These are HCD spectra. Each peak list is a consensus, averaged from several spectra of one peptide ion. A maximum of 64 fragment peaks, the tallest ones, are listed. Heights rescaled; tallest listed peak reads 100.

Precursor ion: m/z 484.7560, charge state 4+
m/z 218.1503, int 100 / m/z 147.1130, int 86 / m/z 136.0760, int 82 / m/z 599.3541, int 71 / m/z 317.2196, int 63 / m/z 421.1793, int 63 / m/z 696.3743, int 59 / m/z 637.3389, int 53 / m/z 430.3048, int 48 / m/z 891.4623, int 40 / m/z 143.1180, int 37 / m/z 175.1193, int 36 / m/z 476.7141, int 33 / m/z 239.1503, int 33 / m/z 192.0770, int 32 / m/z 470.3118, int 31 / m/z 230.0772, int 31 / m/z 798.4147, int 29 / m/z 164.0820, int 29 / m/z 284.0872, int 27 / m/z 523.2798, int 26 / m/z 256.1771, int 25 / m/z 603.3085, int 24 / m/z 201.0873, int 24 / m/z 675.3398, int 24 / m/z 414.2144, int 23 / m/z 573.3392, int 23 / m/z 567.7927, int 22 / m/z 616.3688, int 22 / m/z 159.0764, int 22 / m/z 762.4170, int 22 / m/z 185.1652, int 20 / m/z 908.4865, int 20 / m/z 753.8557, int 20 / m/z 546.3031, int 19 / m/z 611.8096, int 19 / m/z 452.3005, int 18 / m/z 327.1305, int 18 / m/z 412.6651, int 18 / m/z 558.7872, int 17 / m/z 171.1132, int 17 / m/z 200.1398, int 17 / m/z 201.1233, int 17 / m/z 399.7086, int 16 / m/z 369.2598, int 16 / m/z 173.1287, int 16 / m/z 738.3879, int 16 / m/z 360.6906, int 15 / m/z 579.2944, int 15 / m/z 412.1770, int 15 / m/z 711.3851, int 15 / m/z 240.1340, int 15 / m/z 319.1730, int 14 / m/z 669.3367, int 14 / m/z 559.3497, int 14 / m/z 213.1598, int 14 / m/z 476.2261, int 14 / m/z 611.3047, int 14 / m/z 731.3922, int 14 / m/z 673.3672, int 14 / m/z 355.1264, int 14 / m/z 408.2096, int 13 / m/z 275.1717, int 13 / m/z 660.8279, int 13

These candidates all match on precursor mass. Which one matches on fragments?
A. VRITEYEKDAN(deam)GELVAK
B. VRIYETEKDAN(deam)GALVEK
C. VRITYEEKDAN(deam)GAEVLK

Answer: A
Matching b and y ions: 19 for A, 12 for B and 13 for C.

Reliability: confident
Labelled peaks:
147.1130  y1
218.1503  y2
317.2196  y3
430.3048  y4
559.3497  y5
616.3688  y6
731.3922  y7
523.2798  y10(2+)
669.3367  y12(2+)
256.1771  b2
369.2598  b3
470.3118  b4
599.3541  b5
762.4170  b6
891.4623  b7
567.7927  b9(2+)
603.3085  b10(2+)
660.8279  b11(2+)
753.8557  b13(2+)
200.1398  y2-H2O
201.1233  y2-NH3
579.2944  y11-NH3(2+)
239.1503  b2-NH3
452.3005  b4-H2O
558.7872  b9-H2O(2+)
143.1180  int(VA-CO)
171.1132  int(VA)
185.1652  int(LV-CO)
213.1598  int(LV)
136.0760  immonium Y